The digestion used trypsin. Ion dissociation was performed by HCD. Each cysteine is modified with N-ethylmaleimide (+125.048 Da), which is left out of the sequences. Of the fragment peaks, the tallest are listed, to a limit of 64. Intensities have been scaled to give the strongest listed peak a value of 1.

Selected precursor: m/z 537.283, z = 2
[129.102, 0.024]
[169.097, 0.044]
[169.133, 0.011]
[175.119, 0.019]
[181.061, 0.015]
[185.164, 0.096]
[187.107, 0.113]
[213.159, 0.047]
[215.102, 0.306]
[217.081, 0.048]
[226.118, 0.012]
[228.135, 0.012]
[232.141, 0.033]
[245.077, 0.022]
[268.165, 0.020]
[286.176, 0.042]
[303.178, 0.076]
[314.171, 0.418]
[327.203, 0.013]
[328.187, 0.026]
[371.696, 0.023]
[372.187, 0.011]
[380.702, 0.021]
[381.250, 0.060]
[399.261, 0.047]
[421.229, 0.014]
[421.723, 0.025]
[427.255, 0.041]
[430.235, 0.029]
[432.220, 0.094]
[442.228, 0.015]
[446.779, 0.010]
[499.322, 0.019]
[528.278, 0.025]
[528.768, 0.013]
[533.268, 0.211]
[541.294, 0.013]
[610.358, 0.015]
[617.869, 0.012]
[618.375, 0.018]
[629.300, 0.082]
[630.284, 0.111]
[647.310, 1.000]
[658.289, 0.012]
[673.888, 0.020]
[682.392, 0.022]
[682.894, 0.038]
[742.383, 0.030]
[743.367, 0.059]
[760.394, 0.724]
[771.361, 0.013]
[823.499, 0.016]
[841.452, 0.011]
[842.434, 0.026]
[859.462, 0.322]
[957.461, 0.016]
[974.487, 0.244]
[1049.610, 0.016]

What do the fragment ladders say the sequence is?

The precursor at m/z 537.283, charge 2+, has a neutral mass of 1072.551 Da.

From a start of water plus a proton (19.018), the y ions read from the C-terminal end:
y1 175.119: +156.101 = R
y2 232.141: +57.022 = G
y3 303.178: +71.037 = A
y4 432.220: +129.042 = E
y5 533.268: +101.048 = T
y6 647.310: +114.042 = N
y7 760.394: +113.084 = L/I
y8 859.462: +99.068 = V
y9 974.487: +115.025 = D
From the last y ion to the whole peptide (MH+): 99.07 = V

b-ion ladder, read starting at the N-terminus, from a single proton (1.007):
b2 215.102: +214.095 = a mass that would fit D + V
b3 314.171: +99.069 = V
b4 427.255: +113.084 = L/I
b5 541.294: +114.039 = N

Peptide: VDVINTEAGR | calculated mass: 1072.551 Da. The ladders do not distinguish L from I.

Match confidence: 99%
Peak assignments:
647.310,y6
760.394,y7
314.171,b3
859.462,y8
215.102,b2
974.487,y9
533.268,y5
187.107,a2
630.284,y6-NH3
185.164,VI-CO internal
432.220,y4
629.300,y6-H2O
303.178,y3
743.367,y7-NH3
399.261,a4
213.159,VI internal
286.176,a3
427.255,b4
232.141,y2
742.383,y7-H2O
430.235,y8(2+)
328.187,DVI internal
528.278,prec-H2O(2+)
421.723,y8-NH3(2+)
371.696,y7-H2O(2+)
380.702,y7(2+)
175.119,y1
957.461,y9-NH3
442.228,DVIN internal
421.229,y8-H2O(2+)
541.294,b5
327.203,VIN internal
528.768,prec-NH3(2+)
228.135,IN internal
372.187,y7-NH3(2+)
841.452,y8-H2O